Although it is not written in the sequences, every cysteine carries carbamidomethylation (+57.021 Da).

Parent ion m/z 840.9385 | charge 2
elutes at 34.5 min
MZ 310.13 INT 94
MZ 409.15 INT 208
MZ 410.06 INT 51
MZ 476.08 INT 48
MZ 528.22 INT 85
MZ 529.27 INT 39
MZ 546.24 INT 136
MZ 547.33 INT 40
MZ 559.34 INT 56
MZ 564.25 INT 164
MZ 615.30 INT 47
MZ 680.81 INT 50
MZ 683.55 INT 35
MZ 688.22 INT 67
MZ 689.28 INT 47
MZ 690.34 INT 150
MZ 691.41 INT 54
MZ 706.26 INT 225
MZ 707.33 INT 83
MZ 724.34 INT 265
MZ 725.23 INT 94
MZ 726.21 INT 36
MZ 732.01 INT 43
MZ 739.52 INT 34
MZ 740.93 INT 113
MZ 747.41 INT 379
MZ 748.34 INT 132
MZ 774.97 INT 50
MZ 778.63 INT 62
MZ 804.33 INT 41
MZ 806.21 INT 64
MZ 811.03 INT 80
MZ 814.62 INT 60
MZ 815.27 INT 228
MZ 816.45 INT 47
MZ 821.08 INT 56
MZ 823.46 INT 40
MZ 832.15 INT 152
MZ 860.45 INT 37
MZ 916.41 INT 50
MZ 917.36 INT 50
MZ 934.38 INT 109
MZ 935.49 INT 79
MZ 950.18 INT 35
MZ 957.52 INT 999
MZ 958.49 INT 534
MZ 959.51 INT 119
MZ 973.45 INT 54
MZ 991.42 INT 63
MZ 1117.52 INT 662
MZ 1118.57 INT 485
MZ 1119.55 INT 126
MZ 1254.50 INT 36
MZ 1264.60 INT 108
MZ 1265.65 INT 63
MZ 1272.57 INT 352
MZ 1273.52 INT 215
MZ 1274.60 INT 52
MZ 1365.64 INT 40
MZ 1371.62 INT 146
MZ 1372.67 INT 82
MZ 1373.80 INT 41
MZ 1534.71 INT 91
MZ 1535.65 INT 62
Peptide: SLDTFCPLGPAIVYK
How sure: 0.99
Other contenders: none close
Modified residues: only the fixed ones | Calculated monoisotopic mass: 1679.8593 Da | Explained intensity: 81% | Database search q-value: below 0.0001 | Source protein: Hydrolase (B2M23_05780, A0AAC9W2F5) | Protein's organism: Eubacterium limosum | Precursor neutral mass: 1679.862 Da | Order not fixed by the main ion series: S1-L2, P10-I12
What each peak is:
* 310.13 = y2
* 409.15 = y3
* 410.06 = y3 M+1
* 546.24 = b5-H2O
* 547.33 = b5-H2O M+1
* 559.34 = y10++
* 564.25 = b5
* 683.55 = y12++
* 690.34 = y6
* 691.41 = y6 M+1
* 706.26 = b6-H2O
* 707.33 = b6-H2O M+1
* 724.34 = b6
* 725.23 = b6 M+1
* 740.93 = y13++
* 747.41 = y7
* 748.34 = y7 M+1
* 832.15 = precursor-H2O++
* 860.45 = y8
* 916.41 = b8-H2O
* 917.36 = b8-NH3
* 934.38 = b8
* 935.49 = b8 M+1
* 957.52 = y9
* 958.49 = y9 M+1
* 973.45 = b9-H2O
* 991.42 = b9
* 1117.52 = y10
* 1118.57 = y10 M+1
* 1254.50 = b12-H2O
* 1264.60 = y11
* 1265.65 = y11 M+1
* 1272.57 = b12
* 1273.52 = b12 M+1
* 1365.64 = y12
* 1371.62 = b13
* 1372.67 = b13 M+1
* 1534.71 = b14
* 1535.65 = b14 M+1

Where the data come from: Sample organism: Eubacterium limosum. Experimental condition: strain: ATCC 8486; genome: CP019962.1; material: cells; treatment: gamma-butyrobetaine as growth substrate; dose: 50 mM; medium: defined anaerobic low salt medium. Proteins were subjected to digestion with trypsin. Data were collected on Orbitrap Fusion. MS2 resolution: low (0.5 m/z tolerance).